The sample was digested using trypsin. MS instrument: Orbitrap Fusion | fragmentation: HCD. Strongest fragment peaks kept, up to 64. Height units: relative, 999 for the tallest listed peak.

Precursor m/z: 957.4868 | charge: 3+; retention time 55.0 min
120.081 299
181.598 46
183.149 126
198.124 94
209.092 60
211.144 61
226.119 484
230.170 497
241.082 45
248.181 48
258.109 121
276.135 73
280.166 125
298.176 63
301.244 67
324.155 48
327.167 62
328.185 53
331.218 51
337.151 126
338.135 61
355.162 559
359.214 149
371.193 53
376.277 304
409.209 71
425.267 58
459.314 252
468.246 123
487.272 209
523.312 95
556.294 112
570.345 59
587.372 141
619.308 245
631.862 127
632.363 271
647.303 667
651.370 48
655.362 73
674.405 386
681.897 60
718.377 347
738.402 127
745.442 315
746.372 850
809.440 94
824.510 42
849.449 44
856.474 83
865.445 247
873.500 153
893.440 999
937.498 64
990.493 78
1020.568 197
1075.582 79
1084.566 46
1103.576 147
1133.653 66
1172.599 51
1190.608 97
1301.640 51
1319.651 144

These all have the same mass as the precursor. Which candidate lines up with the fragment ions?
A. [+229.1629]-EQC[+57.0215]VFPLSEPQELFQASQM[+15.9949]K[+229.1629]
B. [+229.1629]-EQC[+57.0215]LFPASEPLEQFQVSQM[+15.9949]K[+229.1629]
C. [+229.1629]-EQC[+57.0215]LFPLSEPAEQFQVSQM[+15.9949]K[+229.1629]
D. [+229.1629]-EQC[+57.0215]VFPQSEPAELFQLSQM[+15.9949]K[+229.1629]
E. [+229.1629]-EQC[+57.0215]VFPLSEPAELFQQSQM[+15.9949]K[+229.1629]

It's A: [+229.1629]-EQC[+57.0215]VFPLSEPQELFQASQM[+15.9949]K[+229.1629]. The b and y ion matches total 16 for A, 7 for B, 7 for C, 10 for D and 13 for E.

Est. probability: 0.99
Peak assignments:
376.28  y1
523.31  y2
651.37  y3
738.40  y4
809.44  y5
937.50  y6
1084.57  y7
359.21  b1
487.27  b2
647.30  b3
746.37  b4
893.44  b5
990.49  b6
1103.58  b7
1190.61  b8
1319.65  b9
459.31  y2-CH4SO
587.37  y3-CH4SO
674.41  y4-CH4SO
745.44  y5-CH4SO
873.50  y6-CH4SO
1020.57  y7-CH4SO
1133.65  y8-CH4SO
1172.60  b8-H2O
1301.64  b9-H2O
331.22  a1
619.31  a3
718.38  a4
865.45  a5
1075.58  a7
183.15  internal-PL-CO
198.12  internal-PQ-CO
211.14  internal-PL
226.12  internal-PQ
258.11  internal-QE
276.14  internal-FQ
280.17  internal-PLS-H2O
298.18  internal-PLS
337.15  internal-EPQ-H2O
355.16  internal-EPQ
371.19  internal-QEL
468.25  internal-PQEL
120.08  imm. F
230.17  tag ion